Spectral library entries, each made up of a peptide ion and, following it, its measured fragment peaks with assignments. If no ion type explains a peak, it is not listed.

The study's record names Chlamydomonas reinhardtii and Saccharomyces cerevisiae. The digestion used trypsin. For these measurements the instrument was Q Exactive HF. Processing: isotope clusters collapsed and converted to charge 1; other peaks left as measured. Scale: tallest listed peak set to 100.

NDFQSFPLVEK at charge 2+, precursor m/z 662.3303
m/z 101.071, intensità 18 imm(Q)
m/z 120.081, intensità 100 imm(F)
m/z 129.102, intensità 45 y1-H2O
m/z 147.113, intensità 23 y1
m/z 202.083, intensità 35 a2
m/z 211.145, intensità 21 internal PL
m/z 230.078, intensità 80 b2
m/z 235.108, intensità 17 internal SF
m/z 258.145, intensità 28 y2-H2O
m/z 276.157, intensità 15 y2
m/z 310.213, intensità 18 internal PLV
m/z 360.120, intensità 13 b3-NH3
m/z 375.225, intensità 25 y3
m/z 377.146, intensità 50 b3
m/z 439.255, intensità 16 internal PLVE
m/z 585.361, intensità 86 y5
m/z 732.430, intensità 26 y6
m/z 819.461, intensità 64 y7
m/z 930.493, intensità 32 y8-NH3
m/z 947.519, intensità 16 y8
m/z 1094.590, intensità 13 y9
Conf.: confident, 99%

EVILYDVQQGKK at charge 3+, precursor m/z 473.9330
m/z 129.103, intensità 40 y1-H2O
m/z 130.087, intensità 14 y1-NH3
m/z 136.076, intensità 57 imm(Y)
m/z 147.113, intensità 28 y1
m/z 201.124, intensità 51 a2
m/z 229.117, intensità 12 b2
m/z 460.289, intensità 12 y4
m/z 571.321, intensità 15 y5-NH3
m/z 588.349, intensità 14 y5
m/z 687.418, intensità 29 y6
m/z 802.442, intensità 80 y7
m/z 965.506, intensità 100 y8
m/z 1078.589, intensità 30 y9
Conf.: confident, 99%